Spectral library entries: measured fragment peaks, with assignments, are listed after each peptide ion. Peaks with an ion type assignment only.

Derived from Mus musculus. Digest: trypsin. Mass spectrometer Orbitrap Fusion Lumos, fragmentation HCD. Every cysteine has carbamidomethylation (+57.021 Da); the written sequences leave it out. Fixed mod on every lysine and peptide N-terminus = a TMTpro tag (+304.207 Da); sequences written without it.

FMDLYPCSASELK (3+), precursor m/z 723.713
120.080 15 Imm-F
136.076 53 Imm-Y
230.096 19 internal PC-CO
258.091 32 internal PC
305.214 16 cleaved tag
327.112 11 internal PCS-H2O
345.123 16 internal PCS
451.320 100 y1
452.282 15 b1
564.404 62 y2
583.325 6 b2
598.318 10 y8^2
675.440 7 y3-H2O
693.449 18 y3
698.351 78 b3
780.479 33 y4
783.438 11 a4
811.435 89 b4
851.527 8 y5
938.543 16 y6
946.504 23 a5
974.498 100 b5
1195.635 14 y8
Estimated probability: 0.99

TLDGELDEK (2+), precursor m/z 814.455
305.215 35 cleaved tag
378.269 13 a1
406.262 60 b1
451.320 52 y1
519.347 22 b2
562.352 12 y2-H2O
580.362 74 y2
634.374 100 b3
691.398 9 b4
695.389 42 y3
792.446 22 a5
805.450 22 p-H2O^2
808.474 36 y4
820.437 73 b5
933.523 23 b6
994.538 69 y6
1048.550 72 b7
1109.562 16 y7
1149.591 9 a8
1177.590 27 b8
1222.645 17 y8
Estimated probability: 0.99

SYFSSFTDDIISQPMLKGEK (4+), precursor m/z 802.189
120.081 31 Imm-F
201.105 4 internal PM-CO
201.123 5 internal IS
217.081 3 internal TD
229.100 5 internal PM
305.214 6 cleaved tag
332.109 19 internal TDD
392.247 6 b1
451.320 16 y1
470.959 5 y7^3
479.177 9 internal FTDD
535.346 12 y4^2
555.309 18 b2
580.362 3 y2
591.889 14 y5^2
637.383 21 y3
657.411 5 y6^2
674.386 4 a3
702.379 23 b3
705.935 100 y7^2
761.458 10 y8-NH3^2
769.964 5 y8^2
771.397 5 b4-H2O
774.488 6 internal PMLK
789.410 19 b4
804.971 4 y9-NH3^2
813.481 27 y9^2
858.431 24 b5-H2O
861.511 4 y10-NH3^2
870.023 15 y10^2
876.442 31 b5
960.550 3 internal PMLKGE
995.515 4 a6
1005.498 5 b6-H2O
1023.511 18 b6
1069.688 3 y4
1124.560 3 b7
1239.579 5 b8
1354.612 36 b9
1410.863 3 y7
1467.684 5 b10
Estimated probability: 0.99

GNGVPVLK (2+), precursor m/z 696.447
197.128 3 internal VP
305.215 11 cleaved tag
362.237 5 b1
448.284 2 a2
451.321 33 y1
476.280 7 b2
533.301 31 b3
564.405 23 y2
604.371 38 a4
615.343 3 b4-NH3
632.369 78 b4
663.472 3 y3
687.444 2 p-H2O^2
687.935 8 p-NH3^2
729.424 2 b5
760.526 100 y4
800.496 3 a6
828.491 16 b6
859.596 3 y5
916.618 4 y6
941.574 11 b7
1030.657 3 y7
Estimated probability: 0.99